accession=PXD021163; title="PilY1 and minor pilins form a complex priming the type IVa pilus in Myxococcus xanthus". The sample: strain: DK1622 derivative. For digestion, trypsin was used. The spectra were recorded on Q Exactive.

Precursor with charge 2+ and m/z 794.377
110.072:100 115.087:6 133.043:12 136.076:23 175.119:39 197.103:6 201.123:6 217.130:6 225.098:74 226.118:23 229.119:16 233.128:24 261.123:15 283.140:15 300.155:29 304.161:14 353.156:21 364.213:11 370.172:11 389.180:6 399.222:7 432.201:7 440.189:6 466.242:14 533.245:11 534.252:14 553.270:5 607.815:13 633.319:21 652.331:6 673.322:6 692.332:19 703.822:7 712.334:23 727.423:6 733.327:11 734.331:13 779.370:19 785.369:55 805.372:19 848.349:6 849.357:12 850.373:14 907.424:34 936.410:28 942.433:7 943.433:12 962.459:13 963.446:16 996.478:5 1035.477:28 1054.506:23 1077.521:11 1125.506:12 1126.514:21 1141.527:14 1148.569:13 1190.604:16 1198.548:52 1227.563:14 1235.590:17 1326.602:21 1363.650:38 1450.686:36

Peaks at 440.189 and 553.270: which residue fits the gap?
Here the gap is 113.081, a match for leucine or isoleucine (L/I) with its residue mass of 113.084.

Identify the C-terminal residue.
Arginine, i.e. R.

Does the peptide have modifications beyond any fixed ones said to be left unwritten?
No, there is none to report.

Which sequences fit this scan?
HSGASLVMGDVTEER
Match probability: 99%
Competing matches: none in contention

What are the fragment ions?
110.072 -> H immonium, 175.119 -> y(1), 197.103 -> a(2), 201.123 -> internal-SL, 225.098 -> b(2), 304.161 -> y(2), 353.156 -> b(4), 440.189 -> b(5), 534.252 -> y(4), 553.270 -> b(6), 633.319 -> y(5), 673.322 -> y(13)-H2O++, 785.369 -> precursor-H2O++, 805.372 -> y(7), 936.410 -> y(8), 1035.477 -> y(9), 1054.506 -> b(11), 1148.569 -> y(10), 1235.590 -> y(11), 1363.650 -> y(13), 1450.686 -> y(14)
Likely co-fragmented peptide: VEAVLDASTVNTGNAK, 2+, precursor 794.91. Ions: 229.119 -> b(2), 300.155 -> b(3), 399.222 -> b(4), 1077.521 -> y(11), 1190.604 -> y(12)